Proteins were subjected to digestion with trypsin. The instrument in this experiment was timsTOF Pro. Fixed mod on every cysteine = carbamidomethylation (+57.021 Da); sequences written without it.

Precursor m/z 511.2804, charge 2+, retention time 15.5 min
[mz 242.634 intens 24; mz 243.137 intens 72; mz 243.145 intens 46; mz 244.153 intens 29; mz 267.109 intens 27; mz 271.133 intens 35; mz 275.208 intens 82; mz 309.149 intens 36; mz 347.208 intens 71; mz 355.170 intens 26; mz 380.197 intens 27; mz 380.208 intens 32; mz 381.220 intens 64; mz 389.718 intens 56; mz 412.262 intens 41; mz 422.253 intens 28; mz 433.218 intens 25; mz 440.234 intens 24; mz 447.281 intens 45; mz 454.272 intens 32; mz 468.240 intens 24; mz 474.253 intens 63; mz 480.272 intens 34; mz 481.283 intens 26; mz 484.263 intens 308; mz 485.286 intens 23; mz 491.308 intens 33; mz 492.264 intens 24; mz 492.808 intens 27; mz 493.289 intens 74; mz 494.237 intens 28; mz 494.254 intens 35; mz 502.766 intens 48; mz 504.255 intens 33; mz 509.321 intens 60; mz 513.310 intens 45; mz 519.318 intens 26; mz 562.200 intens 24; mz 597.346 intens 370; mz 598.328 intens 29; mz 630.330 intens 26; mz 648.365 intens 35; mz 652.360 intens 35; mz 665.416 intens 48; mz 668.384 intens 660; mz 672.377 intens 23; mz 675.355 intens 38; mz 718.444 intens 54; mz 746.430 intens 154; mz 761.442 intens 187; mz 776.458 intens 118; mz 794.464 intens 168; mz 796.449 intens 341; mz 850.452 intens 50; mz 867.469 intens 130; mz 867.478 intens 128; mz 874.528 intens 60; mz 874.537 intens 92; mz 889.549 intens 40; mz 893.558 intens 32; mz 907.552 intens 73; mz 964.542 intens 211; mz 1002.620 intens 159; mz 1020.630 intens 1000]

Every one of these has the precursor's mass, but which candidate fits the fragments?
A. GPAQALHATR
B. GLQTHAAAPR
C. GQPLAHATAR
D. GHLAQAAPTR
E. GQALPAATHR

The peptide is GPAQALHATR (A). Matched b and y ion counts: 8 for A, 3 for B, 3 for C, 1 for D and 3 for E.

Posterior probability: 99%
Fragment matches:
m/z 347.208: y(3)
m/z 389.718: y(7)-H2O++
m/z 474.253: y(9)-NH3++
m/z 484.263: y(4)
m/z 502.766: parent-NH3++
m/z 597.346: y(5)
m/z 668.384: y(6)
m/z 675.355: b(7)
m/z 796.449: y(7)
m/z 850.452: y(8)-NH3
m/z 867.478: y(8)
m/z 964.542: y(9)